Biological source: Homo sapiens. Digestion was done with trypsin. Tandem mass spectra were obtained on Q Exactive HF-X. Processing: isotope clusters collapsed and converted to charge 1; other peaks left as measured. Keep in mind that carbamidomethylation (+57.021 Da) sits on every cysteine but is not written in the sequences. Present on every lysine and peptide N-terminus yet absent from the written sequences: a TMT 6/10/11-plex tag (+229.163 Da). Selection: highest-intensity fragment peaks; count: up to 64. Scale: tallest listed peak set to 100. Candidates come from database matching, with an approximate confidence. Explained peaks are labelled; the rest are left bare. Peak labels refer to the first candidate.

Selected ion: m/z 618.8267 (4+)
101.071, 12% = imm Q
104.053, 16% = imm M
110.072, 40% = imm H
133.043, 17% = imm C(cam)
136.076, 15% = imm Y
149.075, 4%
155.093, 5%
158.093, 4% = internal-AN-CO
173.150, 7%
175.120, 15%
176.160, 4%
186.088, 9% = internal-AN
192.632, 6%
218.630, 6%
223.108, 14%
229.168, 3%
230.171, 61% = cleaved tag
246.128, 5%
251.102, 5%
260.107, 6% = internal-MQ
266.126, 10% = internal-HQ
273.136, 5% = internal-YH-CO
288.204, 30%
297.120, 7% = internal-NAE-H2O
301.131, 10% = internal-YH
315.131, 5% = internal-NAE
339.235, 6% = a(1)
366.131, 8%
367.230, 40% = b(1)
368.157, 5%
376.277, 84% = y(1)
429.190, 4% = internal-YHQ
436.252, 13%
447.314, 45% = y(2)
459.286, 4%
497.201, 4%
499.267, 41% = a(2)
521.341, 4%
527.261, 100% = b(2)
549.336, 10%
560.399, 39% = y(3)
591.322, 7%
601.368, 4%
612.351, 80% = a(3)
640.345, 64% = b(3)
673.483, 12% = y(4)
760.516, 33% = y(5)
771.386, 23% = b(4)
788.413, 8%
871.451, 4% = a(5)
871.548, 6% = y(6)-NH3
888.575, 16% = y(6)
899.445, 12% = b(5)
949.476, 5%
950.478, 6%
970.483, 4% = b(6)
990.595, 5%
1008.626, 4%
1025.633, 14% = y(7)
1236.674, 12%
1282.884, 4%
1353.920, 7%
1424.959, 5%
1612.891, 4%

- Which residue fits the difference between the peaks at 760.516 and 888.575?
  The spacing of 128.059 matches glutamine (Q), whose residue mass is 128.059.

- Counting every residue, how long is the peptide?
  It contains 17 residues.

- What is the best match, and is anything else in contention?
  1. HCIMQANAEYHQSILAK - very high

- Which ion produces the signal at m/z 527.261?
  Ion: b(2). m/z: 527.261. Corresponds to the first 2 residues (HC), charge 1+.

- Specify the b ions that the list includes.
  b1, b2, b3, b4, b5 and b6.

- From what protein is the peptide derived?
  Programmed cell death 6-interacting protein (PDCD6IP, Q8WUM4), residues 249 to 265.

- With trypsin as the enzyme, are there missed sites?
  No missed cleavages.